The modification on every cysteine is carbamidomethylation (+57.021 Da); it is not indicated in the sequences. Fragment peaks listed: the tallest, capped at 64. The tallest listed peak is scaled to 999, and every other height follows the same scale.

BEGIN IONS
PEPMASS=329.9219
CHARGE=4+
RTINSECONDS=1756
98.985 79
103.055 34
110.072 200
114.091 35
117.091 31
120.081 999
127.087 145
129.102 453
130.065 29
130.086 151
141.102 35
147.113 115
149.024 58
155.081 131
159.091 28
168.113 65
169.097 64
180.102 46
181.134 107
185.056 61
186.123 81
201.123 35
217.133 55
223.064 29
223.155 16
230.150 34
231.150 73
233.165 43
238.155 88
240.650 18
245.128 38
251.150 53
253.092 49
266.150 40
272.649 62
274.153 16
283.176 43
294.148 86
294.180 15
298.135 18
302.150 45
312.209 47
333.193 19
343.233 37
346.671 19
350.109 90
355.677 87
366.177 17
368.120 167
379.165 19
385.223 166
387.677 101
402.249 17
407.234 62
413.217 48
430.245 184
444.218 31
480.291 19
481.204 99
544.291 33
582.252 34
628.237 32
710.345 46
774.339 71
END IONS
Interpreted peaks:
- 120.081: immonium F
- 129.102: y1-H2O
- 110.072: immonium H
- 430.245: b4
- 368.120: internal DDH
- 130.086: y1-NH3
- 127.087: internal GP-CO
- 155.081: internal GP
- 147.113: y1
- 387.677: y6++
- 481.204: internal IDDH
- 355.677: y6-CH4SO++
- 294.148: y2
- 186.123: b2
- 774.339: y6
- 168.113: b2-H2O
- 169.097: b2-NH3
- 272.649: y4++
- 407.234: y3
- 217.133: internal PF-CO
- 251.150: internal HL
- 253.092: internal DH
- 413.217: b4-NH3
- 710.345: y6-CH4SO
- 302.150: internal GPF
- 283.176: b3
- 266.150: b3-NH3
- 245.128: internal PF
- 343.233: y3-CH4SO
- 230.150: y2-CH4SO
- 544.291: y4
- 444.218: y7++
- 379.165: y6-NH3++
- 480.291: y4-CH4SO
- 240.650: y4-CH4SO++
- 402.249: a4
- 366.177: internal DHL
- 223.155: internal HL-CO
Peptide: KGPFIDDHLM(ox)K
Confidence: 99%
Alternative assignments: none found
Chemical formula: C59H93N15O17S; Calculated monoisotopic mass: 1315.6595 Da; Intensity explained: 76%; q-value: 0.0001; Protein match: Small ribosomal subunit protein uS19 (rpsS, P56026); Organism: Helicobacter pylori; Observed mass: 1315.658 Da; Stretches of unproven order: K1-G2

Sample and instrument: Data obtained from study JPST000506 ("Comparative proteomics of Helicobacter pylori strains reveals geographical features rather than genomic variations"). enzyme=trypsin.